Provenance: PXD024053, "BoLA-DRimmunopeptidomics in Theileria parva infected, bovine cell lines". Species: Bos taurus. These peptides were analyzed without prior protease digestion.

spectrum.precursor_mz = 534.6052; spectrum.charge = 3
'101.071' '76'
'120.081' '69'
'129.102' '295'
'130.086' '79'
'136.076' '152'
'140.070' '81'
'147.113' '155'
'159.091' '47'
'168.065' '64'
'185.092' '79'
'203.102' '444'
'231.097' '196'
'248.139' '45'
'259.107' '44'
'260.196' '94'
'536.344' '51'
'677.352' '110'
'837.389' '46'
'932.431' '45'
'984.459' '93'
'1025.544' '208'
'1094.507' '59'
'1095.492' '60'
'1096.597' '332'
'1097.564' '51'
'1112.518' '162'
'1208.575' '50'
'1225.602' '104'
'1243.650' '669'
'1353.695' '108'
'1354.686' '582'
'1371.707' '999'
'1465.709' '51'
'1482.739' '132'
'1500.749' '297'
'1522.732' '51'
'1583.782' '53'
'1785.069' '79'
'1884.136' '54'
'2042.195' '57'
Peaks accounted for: 101.071 [immonium Q]; 120.081 [immonium F]; 129.102 [y1-18]; 130.086 [y1-17]; 136.076 [immonium Y]; 147.113 [y1]; 203.102 [a2]; 231.097 [b2]; 260.196 [y2]; 536.344 [y4]; 677.352 [y11-18^2]; 1025.544 [y8]; 1243.650 [y10]; 1353.695 [y11-18]; 1354.686 [y11-17]; 1371.707 [y11]; 1482.739 [y12-18]; 1500.749 [y12]
Peptide call: TEQFASMRDLYIK
Certainty: firm
Next best: none
Modifications: none
Formula: C71H112N18O22S
Precursor mass error: +1.1 ppm
Matched intensity: 73%
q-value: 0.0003
Neutral mass: 1600.794 Da